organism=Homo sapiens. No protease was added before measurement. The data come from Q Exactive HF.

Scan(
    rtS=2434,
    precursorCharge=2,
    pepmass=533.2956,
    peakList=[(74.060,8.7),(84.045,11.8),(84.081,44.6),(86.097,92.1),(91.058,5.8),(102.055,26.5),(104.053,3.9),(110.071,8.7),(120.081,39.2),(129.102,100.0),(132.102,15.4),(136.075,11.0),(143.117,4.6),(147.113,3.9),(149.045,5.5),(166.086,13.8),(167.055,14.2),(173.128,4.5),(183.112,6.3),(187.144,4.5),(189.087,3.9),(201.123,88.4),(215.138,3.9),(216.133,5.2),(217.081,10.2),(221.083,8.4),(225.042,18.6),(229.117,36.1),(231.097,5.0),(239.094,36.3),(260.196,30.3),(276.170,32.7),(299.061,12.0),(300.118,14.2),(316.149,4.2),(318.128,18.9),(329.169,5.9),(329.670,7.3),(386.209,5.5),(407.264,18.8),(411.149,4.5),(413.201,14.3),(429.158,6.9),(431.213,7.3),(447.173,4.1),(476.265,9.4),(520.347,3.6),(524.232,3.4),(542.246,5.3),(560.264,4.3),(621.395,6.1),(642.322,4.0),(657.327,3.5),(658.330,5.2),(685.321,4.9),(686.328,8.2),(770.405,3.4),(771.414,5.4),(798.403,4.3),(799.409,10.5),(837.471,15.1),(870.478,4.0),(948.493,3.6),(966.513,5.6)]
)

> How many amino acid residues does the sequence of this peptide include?
Length: 9 residues.

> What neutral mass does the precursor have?
1064.577 Da, the result of (m/z minus 1.00728) times 2.

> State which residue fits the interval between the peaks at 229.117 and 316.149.
Between the peaks lies a gap of 87.032, matching serine (S), for which the residue mass is 87.032.

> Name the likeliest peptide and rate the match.
VESETIFKL, probability 0.99

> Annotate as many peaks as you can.
74.06 imm(T), 84.05 imm(E-H2O), 84.08 imm(K-NH3), 86.10 imm(L/I), 102.06 imm(E), 120.08 imm(F), 132.10 y1, 201.12 a2, 229.12 b2, 260.20 y2, 300.12 internal SET-H2O, 316.15 b3, 318.13 internal SET, 407.26 y3, 431.21 internal SETI, 447.17 internal ESET, 520.35 y4, 621.40 y5, 837.47 y7, 948.49 y8-H2O, 966.51 y8

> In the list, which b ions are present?
b2 and b3.

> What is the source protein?
FERM domain-containing protein 4B (FRMD4B, Q9Y2L6), residues 172 to 180.